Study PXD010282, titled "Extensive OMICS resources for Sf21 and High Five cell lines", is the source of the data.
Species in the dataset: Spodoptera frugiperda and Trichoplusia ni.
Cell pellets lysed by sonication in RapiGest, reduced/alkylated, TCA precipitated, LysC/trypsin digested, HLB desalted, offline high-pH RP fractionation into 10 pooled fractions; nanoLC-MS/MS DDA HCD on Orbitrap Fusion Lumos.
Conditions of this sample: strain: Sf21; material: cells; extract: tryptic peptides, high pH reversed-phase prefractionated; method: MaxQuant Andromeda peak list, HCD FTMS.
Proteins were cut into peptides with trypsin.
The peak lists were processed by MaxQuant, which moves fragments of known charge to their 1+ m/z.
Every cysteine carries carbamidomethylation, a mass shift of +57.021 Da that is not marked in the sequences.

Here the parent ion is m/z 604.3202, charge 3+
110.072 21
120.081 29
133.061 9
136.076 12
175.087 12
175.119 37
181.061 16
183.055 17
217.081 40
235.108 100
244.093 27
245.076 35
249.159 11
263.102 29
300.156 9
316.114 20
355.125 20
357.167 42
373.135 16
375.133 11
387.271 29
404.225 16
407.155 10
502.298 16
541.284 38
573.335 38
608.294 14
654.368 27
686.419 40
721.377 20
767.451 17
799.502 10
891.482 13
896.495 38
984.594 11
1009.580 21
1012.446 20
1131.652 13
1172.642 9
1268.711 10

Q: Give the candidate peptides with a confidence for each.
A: DEAVQHFNALLADLVR, 99%

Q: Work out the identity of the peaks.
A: {"175.119": "y1", "387.271": "y3", "502.298": "y4", "573.335": "y5", "686.419": "y6", "799.502": "y7", "1131.652": "y10", "1268.711": "y11", "245.076": "b2", "316.114": "b3", "1012.446": "b9", "217.081": "a2", "300.156": "internal-EAV", "110.072": "immonium H", "120.081": "immonium F"}

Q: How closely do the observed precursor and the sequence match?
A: Calculated m/z 604.3197 implies an error of +0.8 ppm.